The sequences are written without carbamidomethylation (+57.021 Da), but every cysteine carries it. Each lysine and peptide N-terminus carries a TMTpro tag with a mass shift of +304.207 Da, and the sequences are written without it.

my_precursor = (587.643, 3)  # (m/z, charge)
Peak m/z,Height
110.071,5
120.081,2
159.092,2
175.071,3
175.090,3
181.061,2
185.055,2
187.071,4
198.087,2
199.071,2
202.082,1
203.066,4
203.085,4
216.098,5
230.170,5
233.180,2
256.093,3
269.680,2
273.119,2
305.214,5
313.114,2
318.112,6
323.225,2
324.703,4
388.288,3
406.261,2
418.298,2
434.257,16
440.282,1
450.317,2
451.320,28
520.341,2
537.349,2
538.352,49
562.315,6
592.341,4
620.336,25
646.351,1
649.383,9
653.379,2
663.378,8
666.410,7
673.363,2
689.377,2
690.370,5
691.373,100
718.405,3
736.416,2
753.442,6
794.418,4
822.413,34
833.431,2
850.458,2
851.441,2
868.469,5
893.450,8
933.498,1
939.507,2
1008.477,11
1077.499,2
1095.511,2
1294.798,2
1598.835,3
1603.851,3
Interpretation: EWAMADSQSK - secure
Molecular formula: C64[13C]14H123N15[15N]4O24S
Matched intensity: 85%
Cleavages seen: 9 of 9
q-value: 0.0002
Taxon: Rattus norvegicus
Measured neutral mass: 1759.907 Da
Order not fixed by the main ion series: none
Marked peaks:
immonium W	159.092
int. DS-CO	175.071
int. AM-CO	175.090
int. DS-H2O	185.055
int. AD	187.071
int. SQ-H2O	198.087
int. DS	203.066
int. AM	203.085
int. SQ	216.098
y2++	269.680
intact tag	305.214
int. MAD	318.112
y3-H2O++	324.703
a1	406.261
b1	434.257
y1	451.320
y2-H2O	520.341
y2	538.352
a2	592.341
b2	620.336
y3-NH3	649.383
a3	663.378
y3	666.410
b3-H2O	673.363
b3	691.373
y4-NH3	736.416
y4	753.442
a4	794.418
b4	822.413
y5-H2O	850.458
y5-NH3	851.441
y5	868.469
b5	893.450
y6	939.507
b6	1008.477
b7-H2O	1077.499
b7	1095.511

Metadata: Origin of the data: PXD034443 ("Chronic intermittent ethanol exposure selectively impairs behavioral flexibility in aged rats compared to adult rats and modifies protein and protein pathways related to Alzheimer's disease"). The sample derives from Rattus norvegicus. Sample conditions: material: hippocampus; time: young adult (8 weeks old at start); tmt mix: ethanol gavage and water gavage rats; fraction: 24. Proteins were subjected to digestion with trypsin. Analysis was carried out on Q Exactive HF.